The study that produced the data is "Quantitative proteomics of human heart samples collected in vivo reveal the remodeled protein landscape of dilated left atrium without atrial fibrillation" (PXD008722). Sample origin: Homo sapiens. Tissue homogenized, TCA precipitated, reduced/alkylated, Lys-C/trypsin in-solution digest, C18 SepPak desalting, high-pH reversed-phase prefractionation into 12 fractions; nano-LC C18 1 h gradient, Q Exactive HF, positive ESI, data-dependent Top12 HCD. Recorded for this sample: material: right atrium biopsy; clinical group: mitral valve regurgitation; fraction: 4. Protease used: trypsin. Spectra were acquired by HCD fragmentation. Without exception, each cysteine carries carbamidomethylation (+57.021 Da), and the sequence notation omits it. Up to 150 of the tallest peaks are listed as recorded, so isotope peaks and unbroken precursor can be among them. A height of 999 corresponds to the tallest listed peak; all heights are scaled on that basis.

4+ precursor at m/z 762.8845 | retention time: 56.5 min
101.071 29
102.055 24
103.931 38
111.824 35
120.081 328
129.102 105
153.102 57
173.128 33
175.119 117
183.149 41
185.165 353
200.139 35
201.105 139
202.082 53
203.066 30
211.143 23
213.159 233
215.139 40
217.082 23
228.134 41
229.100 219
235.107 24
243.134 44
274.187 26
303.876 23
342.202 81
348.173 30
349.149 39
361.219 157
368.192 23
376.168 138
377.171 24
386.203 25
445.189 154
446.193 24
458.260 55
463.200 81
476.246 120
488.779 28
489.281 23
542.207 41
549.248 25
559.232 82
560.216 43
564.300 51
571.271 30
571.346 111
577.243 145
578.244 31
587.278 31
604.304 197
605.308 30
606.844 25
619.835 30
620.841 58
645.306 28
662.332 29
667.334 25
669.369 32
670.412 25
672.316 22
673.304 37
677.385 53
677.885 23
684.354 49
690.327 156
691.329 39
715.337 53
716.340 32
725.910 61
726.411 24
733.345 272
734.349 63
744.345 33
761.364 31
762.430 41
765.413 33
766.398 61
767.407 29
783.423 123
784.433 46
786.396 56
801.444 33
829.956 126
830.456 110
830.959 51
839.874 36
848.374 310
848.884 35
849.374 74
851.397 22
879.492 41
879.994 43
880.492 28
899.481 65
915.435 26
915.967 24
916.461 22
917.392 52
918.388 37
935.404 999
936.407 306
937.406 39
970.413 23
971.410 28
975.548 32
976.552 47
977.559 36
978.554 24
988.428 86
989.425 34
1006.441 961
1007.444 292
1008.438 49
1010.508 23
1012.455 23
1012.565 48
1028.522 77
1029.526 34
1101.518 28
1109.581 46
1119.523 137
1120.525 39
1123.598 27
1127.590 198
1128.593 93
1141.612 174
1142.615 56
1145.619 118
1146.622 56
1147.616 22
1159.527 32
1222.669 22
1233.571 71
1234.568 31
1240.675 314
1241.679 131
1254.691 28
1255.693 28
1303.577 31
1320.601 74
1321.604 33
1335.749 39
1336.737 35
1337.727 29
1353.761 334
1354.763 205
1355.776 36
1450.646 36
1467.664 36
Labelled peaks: 175.119 is y1 +R | 274.187 is y2 +V | 361.219 is y3 +S | 476.246 is y4 +D | 604.304 is y5 +Q | 733.345 is y6 +E | 848.374 is y7 +D | 935.404 is y8 +S | 1006.441 is y9 +A | 1119.523 is y10 +L | 1233.571 is y11 +N | 1320.601 is y12 +S | 1467.664 is y13 +F | 213.159 is b2 +VL | 342.202 is b3 +E | 684.354 is b6 +LDN | 783.423 is b7 +V | 1127.590 is b10 +KSE | 564.300 is b10²⁺ | 1240.675 is b11 +I | 620.841 is b11²⁺ | 1353.761 is b12 +I | 677.385 is b12²⁺ | 725.910 is b13²⁺ +P | 587.278 is y5-NH3 | 715.337 is y6-H2O | 917.392 is y8-H2O | 988.428 is y9-H2O | 1101.518 is y10-H2O | 1303.577 is y12-NH3 | 1450.646 is y13-NH3 | 839.874 is y15-NH3²⁺ | 667.334 is b6-NH3 | 765.413 is b7-H2O | 766.398 is b7-NH3 | 1109.581 is b10-H2O | 1222.669 is b11-H2O | 1335.749 is b12-H2O | 899.481 is b16-H2O²⁺ | 185.165 is a2 | 183.149 is IP-CO internal | 200.139 is NL-CO internal | 201.105 is PM-CO internal | 202.082 is SN internal | 203.066 is SD internal | 211.143 is IP internal | 215.139 is LE-CO internal | 217.082 is SE internal | 228.134 is NL internal | 229.100 is PM internal | 235.107 is FS internal | 243.134 is LE internal | 349.149 is FSN internal | 376.168 is PMF internal | 386.203 is SNLA internal | 458.260 is KSEI internal | 463.200 is PMFS internal | 577.243 is PMFSN internal | 690.327 is PMFSNL internal | 101.071 is Imm-Q | 102.055 is Imm-E | 120.081 is Imm-F | 377.171 is PMF internal isotope | 578.244 is PMFSN internal isotope | 605.308 is y5 isotope | 677.885 is b12²⁺ isotope | 691.329 is PMFSNL internal isotope | 716.340 is y6-H2O isotope | 726.411 is b13²⁺ isotope | 734.349 is y6 isotope | 767.407 is b7-NH3 isotope | 784.433 is b7 isotope | 849.374 is y7 isotope | 918.388 is y8-H2O isotope | 936.407 is y8 isotope | 937.406 is y8 2nd isotope | 989.425 is y9-H2O isotope | 1007.444 is y9 isotope | 1120.525 is y10 isotope | 1128.593 is b10 isotope | 1234.568 is y11 isotope | 1241.679 is b11 isotope | 1321.604 is y12 isotope | 1354.763 is b12 isotope | 1355.776 is b12 2nd isotope
Plausible peptides:
1. VLELDNVKSEIIPMFSNLASDEQDSVR [0.99]
Elemental formula: C131H214N34O47S; Theoretical neutral mass: 3047.5121 Da; Error: -1.1 ppm; Source protein: Serine/threonine-protein phosphatase 2A 65 kDa regulatory subunit A alpha isoform (PPP2R1A, P30153); Measured neutral mass: 3047.509 Da